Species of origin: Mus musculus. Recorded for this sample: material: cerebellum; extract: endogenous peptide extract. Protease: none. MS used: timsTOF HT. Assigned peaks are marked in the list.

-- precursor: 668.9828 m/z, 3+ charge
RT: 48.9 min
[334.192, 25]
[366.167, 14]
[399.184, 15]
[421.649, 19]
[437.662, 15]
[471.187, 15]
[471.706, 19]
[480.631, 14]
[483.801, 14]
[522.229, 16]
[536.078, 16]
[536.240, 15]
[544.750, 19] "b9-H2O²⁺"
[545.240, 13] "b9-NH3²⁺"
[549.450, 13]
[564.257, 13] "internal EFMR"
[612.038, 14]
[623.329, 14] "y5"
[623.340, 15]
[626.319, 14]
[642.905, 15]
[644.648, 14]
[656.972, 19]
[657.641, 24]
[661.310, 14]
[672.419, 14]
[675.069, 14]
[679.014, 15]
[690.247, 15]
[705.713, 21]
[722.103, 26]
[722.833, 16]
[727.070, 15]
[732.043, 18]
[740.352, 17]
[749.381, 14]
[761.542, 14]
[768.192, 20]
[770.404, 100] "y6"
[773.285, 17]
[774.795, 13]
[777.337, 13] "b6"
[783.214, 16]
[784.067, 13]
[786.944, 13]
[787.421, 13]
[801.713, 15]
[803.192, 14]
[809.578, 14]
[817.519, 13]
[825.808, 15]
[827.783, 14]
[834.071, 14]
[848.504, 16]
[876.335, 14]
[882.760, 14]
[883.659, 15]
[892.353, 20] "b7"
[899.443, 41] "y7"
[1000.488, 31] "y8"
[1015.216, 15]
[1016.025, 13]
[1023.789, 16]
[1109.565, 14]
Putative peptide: QYFHNSDLTEFMRLFG
Estimated probability: 90%
Modified residues: none; Calculated mass: 2003.9200 Da; Precursor mass error: +3.3 ppm; Share of listed intensity explained: 24%; Cleavages seen: 6 of 15; From protein: Tripeptidyl-peptidase 1 (Tpp1, O89023); Observed mass: 2003.927 Da